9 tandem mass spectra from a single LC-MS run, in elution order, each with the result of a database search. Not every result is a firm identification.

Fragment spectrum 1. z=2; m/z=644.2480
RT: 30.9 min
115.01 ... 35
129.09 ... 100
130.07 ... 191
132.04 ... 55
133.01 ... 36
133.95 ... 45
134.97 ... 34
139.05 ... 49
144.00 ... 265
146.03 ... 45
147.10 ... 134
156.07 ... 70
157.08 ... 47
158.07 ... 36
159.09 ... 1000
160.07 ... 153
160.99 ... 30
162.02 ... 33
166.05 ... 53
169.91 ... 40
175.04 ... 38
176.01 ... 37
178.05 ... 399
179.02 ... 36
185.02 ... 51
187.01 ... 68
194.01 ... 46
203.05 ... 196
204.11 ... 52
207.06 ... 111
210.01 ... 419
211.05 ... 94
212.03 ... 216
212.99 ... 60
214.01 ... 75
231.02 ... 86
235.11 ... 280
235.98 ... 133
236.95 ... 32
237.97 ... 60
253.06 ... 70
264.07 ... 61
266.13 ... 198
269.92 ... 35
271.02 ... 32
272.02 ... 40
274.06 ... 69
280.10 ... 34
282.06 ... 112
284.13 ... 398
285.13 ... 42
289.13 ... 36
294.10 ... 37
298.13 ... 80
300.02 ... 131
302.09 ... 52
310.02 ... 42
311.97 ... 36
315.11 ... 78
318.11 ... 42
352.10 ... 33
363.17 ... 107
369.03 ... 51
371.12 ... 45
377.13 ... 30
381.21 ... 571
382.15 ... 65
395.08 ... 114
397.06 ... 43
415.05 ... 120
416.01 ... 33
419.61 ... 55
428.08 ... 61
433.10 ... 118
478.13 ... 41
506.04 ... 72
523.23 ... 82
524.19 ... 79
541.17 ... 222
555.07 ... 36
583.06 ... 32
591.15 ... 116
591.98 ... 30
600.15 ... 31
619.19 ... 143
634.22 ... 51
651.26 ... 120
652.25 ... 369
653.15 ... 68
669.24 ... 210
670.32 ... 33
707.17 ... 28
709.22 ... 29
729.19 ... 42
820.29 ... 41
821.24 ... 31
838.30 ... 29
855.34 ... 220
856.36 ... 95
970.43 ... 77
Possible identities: {"C[+39.9949]SSDWQC[+57.0215]PHK": "fair, 75%"}
Ion assignments:
m/z 129.09: y1-H2O
m/z 130.07: y1-NH3
m/z 147.10: y1
m/z 159.09: immonium W
m/z 203.05: a2
m/z 231.02: b2
m/z 266.13: y2-H2O
m/z 284.13: y2
m/z 300.02: b3-H2O
m/z 318.11: b3
m/z 363.17: y3-H2O
m/z 381.21: y3
m/z 382.15: y3 13C
m/z 415.05: b4-H2O
m/z 416.01: b4-H2O 13C
m/z 433.10: b4
m/z 523.23: y4-H2O
m/z 541.17: y4
m/z 591.15: a5
m/z 619.19: b5
m/z 651.26: y5-H2O
m/z 652.25: y5-NH3
m/z 653.15: y5-NH3 13C
m/z 669.24: y5
m/z 670.32: y5 13C
m/z 729.19: b6-H2O
m/z 838.30: y6-NH3
m/z 855.34: y6
m/z 856.36: y6 13C
m/z 970.43: y7

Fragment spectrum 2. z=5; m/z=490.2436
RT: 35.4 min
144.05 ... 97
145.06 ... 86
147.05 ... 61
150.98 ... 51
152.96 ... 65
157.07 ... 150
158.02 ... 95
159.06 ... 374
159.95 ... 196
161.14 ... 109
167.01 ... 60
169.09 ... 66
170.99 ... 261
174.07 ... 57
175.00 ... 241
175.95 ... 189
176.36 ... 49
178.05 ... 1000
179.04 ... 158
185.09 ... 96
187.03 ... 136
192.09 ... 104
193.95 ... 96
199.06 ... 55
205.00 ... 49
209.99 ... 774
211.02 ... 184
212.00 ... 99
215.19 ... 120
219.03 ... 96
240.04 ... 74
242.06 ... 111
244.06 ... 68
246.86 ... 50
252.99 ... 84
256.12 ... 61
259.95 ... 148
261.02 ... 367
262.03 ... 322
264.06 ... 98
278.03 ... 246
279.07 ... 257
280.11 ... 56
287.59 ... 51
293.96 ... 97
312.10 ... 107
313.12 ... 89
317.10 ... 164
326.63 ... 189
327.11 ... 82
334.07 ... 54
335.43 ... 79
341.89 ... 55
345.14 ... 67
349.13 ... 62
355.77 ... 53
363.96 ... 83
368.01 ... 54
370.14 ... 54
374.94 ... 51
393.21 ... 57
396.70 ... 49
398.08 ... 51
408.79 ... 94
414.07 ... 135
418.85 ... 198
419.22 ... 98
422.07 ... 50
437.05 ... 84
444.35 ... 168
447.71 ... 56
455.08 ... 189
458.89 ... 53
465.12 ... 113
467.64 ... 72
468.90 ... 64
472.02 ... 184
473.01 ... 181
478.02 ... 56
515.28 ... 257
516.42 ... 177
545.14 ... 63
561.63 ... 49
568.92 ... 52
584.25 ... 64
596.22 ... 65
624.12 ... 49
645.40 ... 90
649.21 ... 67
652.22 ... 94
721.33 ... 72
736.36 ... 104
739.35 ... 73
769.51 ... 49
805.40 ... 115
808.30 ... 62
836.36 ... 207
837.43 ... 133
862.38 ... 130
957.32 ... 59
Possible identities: {"SVDDYH[+57.0215]EC[+57.0215]HLAKVPSHAVVAR": "speculative, 30%", "SVD[+57.0215]DYHEC[+57.0215]HLAKVPSHAVVAR": "speculative, 10%", "SVDD[+57.0215]YHEC[+57.0215]HLAKVPSHAVVAR": "speculative, 10%", "[+57.0215]-SVDDYHEC[+57.0215]HLAKVPSHAVVAR": "speculative, 10%"}
Too few site-determining ions to place the modification firmly.
Ion assignments for the leading candidate:
m/z 157.07: y1-H2O
m/z 159.06: a2
m/z 169.09: b2-H2O
m/z 175.00: y1
m/z 187.03: b2
m/z 327.11: y3-H2O or y6²⁺
m/z 345.14: y3
m/z 418.85: y8²⁺
m/z 444.35: y4
m/z 515.28: y5
m/z 652.22: y6
m/z 721.33: y7-H2O
m/z 739.35: y7
m/z 836.36: y8

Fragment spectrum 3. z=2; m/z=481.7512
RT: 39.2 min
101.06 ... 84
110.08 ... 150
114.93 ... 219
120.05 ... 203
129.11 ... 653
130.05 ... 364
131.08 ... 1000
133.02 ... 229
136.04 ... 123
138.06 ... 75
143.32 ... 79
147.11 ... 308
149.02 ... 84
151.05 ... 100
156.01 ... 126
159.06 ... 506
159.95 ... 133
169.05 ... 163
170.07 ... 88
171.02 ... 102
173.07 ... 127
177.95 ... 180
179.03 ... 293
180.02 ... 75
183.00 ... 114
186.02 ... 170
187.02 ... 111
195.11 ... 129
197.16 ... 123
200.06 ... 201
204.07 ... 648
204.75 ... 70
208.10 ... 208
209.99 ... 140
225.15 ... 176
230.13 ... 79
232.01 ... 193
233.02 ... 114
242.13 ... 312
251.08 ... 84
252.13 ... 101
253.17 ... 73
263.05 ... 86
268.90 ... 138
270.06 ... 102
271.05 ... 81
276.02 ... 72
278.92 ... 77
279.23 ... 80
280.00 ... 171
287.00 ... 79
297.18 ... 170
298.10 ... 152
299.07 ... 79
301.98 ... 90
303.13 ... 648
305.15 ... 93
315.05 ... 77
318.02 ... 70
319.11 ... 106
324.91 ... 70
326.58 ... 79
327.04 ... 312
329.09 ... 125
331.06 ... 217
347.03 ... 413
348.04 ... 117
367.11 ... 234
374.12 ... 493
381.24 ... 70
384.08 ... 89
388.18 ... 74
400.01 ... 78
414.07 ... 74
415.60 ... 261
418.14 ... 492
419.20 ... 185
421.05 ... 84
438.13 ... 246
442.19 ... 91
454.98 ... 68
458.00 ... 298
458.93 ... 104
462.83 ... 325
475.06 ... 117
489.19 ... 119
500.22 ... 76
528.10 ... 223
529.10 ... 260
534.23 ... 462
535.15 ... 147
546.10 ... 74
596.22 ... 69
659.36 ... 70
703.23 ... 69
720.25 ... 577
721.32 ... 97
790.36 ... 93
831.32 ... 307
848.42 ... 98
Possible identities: {"IQWC[+57.0215]AVGK selected as M+1": "firm, 99%"}
Elemental formula: C43H68N12O11S
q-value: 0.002
Ion assignments:
m/z 129.11: y1-H2O
m/z 147.11: y1
m/z 159.06: immonium W
m/z 204.07: y2
m/z 225.15: b2-NH3
m/z 242.13: b2
m/z 303.13: y3
m/z 374.12: y4
m/z 534.23: y5
m/z 535.15: y5 13C
m/z 659.36: b5
m/z 703.23: y6-NH3
m/z 720.25: y6
m/z 721.32: y6 13C
m/z 848.42: y7

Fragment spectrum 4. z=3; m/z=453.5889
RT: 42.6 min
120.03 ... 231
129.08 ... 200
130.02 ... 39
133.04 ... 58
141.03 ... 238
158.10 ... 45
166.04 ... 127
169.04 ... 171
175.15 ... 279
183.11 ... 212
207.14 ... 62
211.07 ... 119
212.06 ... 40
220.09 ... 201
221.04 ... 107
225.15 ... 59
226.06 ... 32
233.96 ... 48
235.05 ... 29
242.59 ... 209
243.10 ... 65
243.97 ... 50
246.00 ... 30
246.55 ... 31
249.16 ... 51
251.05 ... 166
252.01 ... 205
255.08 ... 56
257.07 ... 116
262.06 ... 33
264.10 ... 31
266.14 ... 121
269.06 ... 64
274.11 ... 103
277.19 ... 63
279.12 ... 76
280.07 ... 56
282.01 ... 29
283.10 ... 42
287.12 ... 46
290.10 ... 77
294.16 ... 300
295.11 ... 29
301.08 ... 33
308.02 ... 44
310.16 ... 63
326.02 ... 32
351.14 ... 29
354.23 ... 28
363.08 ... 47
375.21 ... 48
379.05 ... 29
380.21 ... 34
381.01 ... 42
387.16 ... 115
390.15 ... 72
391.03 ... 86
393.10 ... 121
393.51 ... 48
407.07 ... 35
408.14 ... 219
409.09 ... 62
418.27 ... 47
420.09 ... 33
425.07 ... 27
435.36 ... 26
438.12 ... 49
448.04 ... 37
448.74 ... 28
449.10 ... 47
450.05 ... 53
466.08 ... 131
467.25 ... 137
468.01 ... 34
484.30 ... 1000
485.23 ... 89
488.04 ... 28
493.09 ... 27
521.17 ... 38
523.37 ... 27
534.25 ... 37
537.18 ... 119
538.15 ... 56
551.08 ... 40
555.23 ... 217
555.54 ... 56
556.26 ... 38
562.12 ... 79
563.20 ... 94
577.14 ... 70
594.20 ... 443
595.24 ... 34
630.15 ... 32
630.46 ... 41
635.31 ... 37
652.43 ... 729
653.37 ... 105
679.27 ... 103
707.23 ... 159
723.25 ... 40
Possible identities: {"VH[+57.0215]NEGLPAPIVR": "tentative, 40%", "[+57.0215]-VHNEGLPAPIVR": "speculative, 30%"}
Too few site-determining ions to place the modification firmly.
Ion assignments for the leading candidate:
m/z 175.15: y1
m/z 242.59: y4²⁺
m/z 257.07: y2-NH3
m/z 266.14: a2
m/z 274.11: y2
m/z 294.16: b2
m/z 387.16: y3
m/z 391.03: b3-NH3
m/z 408.14: b3
m/z 409.09: b3 13C
m/z 467.25: y4-NH3 or y9-H2O²⁺
m/z 484.30: y4
m/z 485.23: y4 13C
m/z 537.18: b4
m/z 538.15: b4 13C
m/z 555.23: y5
m/z 594.20: b5
m/z 595.24: b5 13C
m/z 652.43: y6
m/z 653.37: y6 13C
m/z 707.23: b6

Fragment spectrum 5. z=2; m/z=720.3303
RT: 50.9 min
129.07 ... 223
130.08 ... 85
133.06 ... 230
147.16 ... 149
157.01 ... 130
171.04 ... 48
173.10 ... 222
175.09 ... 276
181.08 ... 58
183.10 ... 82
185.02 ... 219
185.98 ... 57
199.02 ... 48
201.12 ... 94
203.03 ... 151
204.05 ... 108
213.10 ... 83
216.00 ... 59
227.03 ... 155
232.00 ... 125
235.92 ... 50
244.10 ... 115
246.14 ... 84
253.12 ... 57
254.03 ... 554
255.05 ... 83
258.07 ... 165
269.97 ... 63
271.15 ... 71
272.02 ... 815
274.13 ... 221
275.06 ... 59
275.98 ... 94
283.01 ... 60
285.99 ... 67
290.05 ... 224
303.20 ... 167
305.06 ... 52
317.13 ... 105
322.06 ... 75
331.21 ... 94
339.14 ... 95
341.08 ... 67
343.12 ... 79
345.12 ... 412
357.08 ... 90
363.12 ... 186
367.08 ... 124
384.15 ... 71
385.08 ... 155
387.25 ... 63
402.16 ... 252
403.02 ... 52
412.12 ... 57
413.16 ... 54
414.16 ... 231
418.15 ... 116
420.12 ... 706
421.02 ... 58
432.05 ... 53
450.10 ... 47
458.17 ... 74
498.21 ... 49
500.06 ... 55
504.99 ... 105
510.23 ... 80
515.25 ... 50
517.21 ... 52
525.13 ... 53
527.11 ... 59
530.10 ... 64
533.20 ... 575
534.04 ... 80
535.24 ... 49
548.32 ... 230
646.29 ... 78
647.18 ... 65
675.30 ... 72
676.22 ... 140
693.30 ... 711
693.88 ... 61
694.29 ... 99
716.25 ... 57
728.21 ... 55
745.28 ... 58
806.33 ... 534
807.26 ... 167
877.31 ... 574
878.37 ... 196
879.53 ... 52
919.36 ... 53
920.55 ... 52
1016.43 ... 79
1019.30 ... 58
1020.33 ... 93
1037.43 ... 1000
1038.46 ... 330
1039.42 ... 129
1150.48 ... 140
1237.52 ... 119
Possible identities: {"N[+0.9840]SSLC[+57.0215]ALC[+57.0215]IGSEK": "good, 90%"}
Elemental formula: C57H98N16O23S2
Ion assignments:
m/z 129.07: y1-H2O
m/z 147.16: y1
m/z 175.09: a2
m/z 185.02: b2-H2O
m/z 203.03: b2
m/z 258.07: y2-H2O
m/z 272.02: b3-H2O
m/z 275.98: y2
m/z 290.05: b3
m/z 345.12: y3-H2O
m/z 363.12: y3
m/z 385.08: b4-H2O
m/z 402.16: y4-H2O
m/z 420.12: y4
m/z 421.02: y4 13C
m/z 515.25: y5-H2O
m/z 533.20: y5
m/z 534.04: y5 13C
m/z 675.30: y6-H2O
m/z 676.22: y6-NH3
m/z 693.30: y6
m/z 806.33: y7
m/z 807.26: y7 13C
m/z 877.31: y8
m/z 878.37: y8 13C
m/z 1019.30: y9-H2O
m/z 1020.33: b9
m/z 1037.43: y9
m/z 1038.46: y9 13C
m/z 1150.48: y10
m/z 1237.52: y11

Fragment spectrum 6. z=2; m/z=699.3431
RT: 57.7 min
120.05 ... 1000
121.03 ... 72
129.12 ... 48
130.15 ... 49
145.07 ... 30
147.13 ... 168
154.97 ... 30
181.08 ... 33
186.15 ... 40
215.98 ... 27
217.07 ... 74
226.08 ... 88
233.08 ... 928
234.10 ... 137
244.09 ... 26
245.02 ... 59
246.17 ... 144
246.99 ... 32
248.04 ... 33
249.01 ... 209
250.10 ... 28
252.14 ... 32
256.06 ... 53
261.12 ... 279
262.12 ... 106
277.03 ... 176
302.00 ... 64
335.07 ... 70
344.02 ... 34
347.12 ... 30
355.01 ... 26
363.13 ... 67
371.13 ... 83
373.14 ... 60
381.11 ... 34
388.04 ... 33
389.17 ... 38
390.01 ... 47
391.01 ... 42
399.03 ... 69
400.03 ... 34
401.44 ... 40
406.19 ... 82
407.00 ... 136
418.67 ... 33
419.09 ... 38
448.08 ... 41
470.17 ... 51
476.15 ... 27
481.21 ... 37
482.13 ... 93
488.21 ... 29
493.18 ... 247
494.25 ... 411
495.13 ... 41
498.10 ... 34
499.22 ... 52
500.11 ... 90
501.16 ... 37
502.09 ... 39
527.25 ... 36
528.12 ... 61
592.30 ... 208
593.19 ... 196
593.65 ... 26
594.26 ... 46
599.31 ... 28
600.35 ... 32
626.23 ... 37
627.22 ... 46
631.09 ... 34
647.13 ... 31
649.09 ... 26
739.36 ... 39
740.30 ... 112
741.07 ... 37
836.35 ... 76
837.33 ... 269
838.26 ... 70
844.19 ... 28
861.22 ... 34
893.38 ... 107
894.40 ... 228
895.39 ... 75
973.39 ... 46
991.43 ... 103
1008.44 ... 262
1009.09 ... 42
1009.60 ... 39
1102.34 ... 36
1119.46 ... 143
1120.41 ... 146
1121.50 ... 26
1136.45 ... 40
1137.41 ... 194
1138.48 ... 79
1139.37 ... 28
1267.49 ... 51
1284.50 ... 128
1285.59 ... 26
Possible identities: {"IFEN[+0.9840]GPFVSC[+57.0215]VK": "fair, 70%"}
Ion assignments:
m/z 120.05: immonium F
m/z 129.12: y1-H2O
m/z 147.13: y1
m/z 233.08: a2
m/z 246.17: y2
m/z 261.12: b2
m/z 389.17: y3-NH3
m/z 406.19: y3
m/z 418.67: y7²⁺
m/z 476.15: y4-NH3
m/z 488.21: b4-NH3
m/z 493.18: y4
m/z 592.30: y5
m/z 739.36: y6
m/z 836.35: y7
m/z 893.38: y8
m/z 991.43: y9-NH3
m/z 1008.44: y9
m/z 1119.46: y10-H2O
m/z 1120.41: y10-NH3
m/z 1121.50: y10-NH3 13C
m/z 1137.41: y10
m/z 1138.48: y10 13C
m/z 1267.49: y11-NH3
m/z 1284.50: y11
m/z 1285.59: y11 13C

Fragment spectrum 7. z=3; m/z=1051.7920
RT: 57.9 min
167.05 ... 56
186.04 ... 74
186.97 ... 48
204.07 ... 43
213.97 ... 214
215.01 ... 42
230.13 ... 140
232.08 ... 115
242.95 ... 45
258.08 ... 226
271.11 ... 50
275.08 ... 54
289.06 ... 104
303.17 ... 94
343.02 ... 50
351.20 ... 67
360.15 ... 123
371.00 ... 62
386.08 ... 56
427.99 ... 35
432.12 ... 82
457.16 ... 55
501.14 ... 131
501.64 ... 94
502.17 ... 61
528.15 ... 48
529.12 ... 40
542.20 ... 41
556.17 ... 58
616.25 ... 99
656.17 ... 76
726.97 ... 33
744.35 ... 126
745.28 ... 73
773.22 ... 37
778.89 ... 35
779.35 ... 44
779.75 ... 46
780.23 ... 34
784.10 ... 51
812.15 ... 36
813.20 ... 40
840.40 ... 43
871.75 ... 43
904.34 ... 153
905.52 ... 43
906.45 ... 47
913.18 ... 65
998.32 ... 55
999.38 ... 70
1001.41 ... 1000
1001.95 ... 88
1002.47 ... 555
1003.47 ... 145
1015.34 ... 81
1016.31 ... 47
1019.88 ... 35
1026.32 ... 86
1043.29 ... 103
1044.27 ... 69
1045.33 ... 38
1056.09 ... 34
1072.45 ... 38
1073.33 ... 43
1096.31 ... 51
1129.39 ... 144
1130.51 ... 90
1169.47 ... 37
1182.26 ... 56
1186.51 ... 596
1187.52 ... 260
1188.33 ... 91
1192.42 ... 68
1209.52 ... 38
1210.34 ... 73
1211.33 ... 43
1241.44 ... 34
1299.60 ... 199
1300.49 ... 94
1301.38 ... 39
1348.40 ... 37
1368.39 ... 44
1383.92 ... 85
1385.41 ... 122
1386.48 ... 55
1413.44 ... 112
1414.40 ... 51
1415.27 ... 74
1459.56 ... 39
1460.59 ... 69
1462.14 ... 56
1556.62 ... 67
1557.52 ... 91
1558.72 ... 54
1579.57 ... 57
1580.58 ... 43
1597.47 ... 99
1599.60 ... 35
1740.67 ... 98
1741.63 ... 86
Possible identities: {"[+57.0215]-SSGVGEC[+57.0215]GDHPC[+57.0215]LPSPC[+57.0215]LGGAPC[+57.0215]QALEAGR": "tentative, 55%"}
Ion assignments:
m/z 204.07: a2
m/z 213.97: b2-H2O or y2-H2O
m/z 232.08: y2 or b2
m/z 271.11: b3-H2O
m/z 289.06: b3
m/z 303.17: y3
m/z 360.15: a4
m/z 432.12: y4
m/z 501.14: y9²⁺
m/z 556.17: b6-H2O
m/z 616.25: y6
m/z 744.35: y7
m/z 745.28: y7 13C
m/z 773.22: b8-H2O
m/z 778.89: y15²⁺
m/z 904.34: y8
m/z 905.52: y8 13C
m/z 1001.41: y9
m/z 1015.34: a10
m/z 1026.32: b10-NH3
m/z 1043.29: b10
m/z 1044.27: b10 13C
m/z 1056.09: y20²⁺
m/z 1072.45: y10
m/z 1129.39: y11
m/z 1130.51: y11 13C
m/z 1169.47: y12-NH3
m/z 1186.51: y12
m/z 1187.52: y12 13C
m/z 1299.60: y13
m/z 1383.92: y26²⁺
m/z 1385.41: a13
m/z 1413.44: b13
m/z 1414.40: b13 13C
m/z 1459.56: y14
m/z 1556.62: y15
m/z 1579.57: b15-H2O
m/z 1580.58: b15-H2O 13C
m/z 1597.47: b15
m/z 1740.67: y17
m/z 1741.63: y17 13C

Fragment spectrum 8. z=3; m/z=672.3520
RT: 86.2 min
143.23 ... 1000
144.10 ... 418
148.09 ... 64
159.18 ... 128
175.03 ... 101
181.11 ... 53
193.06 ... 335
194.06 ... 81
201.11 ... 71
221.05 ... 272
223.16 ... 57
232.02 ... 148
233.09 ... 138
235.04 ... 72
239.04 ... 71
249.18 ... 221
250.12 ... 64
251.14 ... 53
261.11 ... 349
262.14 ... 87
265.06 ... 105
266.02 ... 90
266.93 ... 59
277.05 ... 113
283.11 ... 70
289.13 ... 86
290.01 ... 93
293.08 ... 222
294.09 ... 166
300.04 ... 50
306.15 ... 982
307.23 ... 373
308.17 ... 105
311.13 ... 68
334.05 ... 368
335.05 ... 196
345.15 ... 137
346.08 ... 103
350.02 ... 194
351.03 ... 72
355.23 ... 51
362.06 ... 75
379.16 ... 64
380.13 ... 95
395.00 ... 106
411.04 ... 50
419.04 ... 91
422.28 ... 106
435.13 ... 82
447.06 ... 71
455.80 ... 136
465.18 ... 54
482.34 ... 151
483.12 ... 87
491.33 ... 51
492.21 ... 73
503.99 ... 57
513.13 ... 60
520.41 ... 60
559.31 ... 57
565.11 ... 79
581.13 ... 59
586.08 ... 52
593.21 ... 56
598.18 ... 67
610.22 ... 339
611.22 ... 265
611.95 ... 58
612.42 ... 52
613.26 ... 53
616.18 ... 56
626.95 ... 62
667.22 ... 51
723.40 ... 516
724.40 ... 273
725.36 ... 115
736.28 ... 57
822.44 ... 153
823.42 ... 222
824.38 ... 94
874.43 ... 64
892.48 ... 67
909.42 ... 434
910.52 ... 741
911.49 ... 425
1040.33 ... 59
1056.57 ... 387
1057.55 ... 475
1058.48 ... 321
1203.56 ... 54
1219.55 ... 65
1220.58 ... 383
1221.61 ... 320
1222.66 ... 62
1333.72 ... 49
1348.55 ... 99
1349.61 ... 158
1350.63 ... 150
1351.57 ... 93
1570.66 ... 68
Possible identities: {"[+57.0215]-LYLGYEYFSVIQHLGR": "fair, 70%"}
Ion assignments:
m/z 175.03: y1
m/z 232.02: y2
m/z 306.15: a2
m/z 334.05: b2
m/z 345.15: y3
m/z 465.18: y4-NH3
m/z 482.34: y4
m/z 593.21: y5-NH3
m/z 610.22: y5
m/z 667.22: b5
m/z 723.40: y6
m/z 724.40: y6 13C
m/z 822.44: y7
m/z 909.42: y8
m/z 1056.57: y9
m/z 1219.55: y10
m/z 1348.55: y11

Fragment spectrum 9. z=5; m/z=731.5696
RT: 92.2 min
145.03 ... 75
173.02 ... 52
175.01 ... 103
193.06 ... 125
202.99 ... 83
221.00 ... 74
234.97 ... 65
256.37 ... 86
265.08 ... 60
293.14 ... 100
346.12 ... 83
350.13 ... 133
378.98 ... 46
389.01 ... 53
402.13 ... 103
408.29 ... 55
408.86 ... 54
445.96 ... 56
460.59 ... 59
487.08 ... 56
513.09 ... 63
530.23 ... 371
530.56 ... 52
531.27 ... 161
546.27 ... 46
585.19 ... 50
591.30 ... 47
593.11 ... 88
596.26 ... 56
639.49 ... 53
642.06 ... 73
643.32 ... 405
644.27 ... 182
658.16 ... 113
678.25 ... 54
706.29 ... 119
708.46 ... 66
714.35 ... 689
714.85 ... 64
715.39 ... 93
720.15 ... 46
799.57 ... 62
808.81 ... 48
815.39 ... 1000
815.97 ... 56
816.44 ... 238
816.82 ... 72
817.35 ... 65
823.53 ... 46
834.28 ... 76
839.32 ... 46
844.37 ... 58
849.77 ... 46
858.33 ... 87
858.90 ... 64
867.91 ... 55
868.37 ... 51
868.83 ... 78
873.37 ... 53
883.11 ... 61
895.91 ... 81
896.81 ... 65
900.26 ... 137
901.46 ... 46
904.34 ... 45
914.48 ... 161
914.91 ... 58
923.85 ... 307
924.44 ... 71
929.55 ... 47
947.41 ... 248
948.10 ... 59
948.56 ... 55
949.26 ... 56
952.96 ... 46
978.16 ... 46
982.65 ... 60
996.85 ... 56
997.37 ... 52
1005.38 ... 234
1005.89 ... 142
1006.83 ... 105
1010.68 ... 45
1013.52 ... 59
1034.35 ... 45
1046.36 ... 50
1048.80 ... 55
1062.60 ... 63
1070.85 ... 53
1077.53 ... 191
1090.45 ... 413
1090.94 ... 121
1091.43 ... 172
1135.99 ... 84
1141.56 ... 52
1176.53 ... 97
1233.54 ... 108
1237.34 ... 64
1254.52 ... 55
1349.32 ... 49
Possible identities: {"DSADGFLKIPSKM[+57.0215]DFELYLGYEYVTALQNLR": "tentative, 40%", "DSADGFLKIPSKMDFELYLGYE[+57.0215]YVTALQNLR": "speculative, 15%", "DSADGFLKIPSKMD[+57.0215]FELYLGYEYVTALQNLR": "speculative, 10%", "DSADGFLKIPSKMDFE[+57.0215]LYLGYEYVTALQNLR": "speculative, 5%"}
Too few site-determining ions to place the modification firmly.
Ion assignments for the leading candidate:
m/z 175.01: y1
m/z 202.99: b2
m/z 389.01: b4
m/z 402.13: y3
m/z 530.23: y4
m/z 593.11: b6
m/z 643.32: y5
m/z 644.27: y5 13C
m/z 678.25: a7
m/z 706.29: b7
m/z 714.35: y6
m/z 815.39: y7
m/z 834.28: b8
m/z 914.48: y8
m/z 947.41: b9
m/z 1077.53: y9

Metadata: The peptides result from digestion with trypsin. The method of fragmentation was HCD. Fragment tolerance: 0.5 m/z.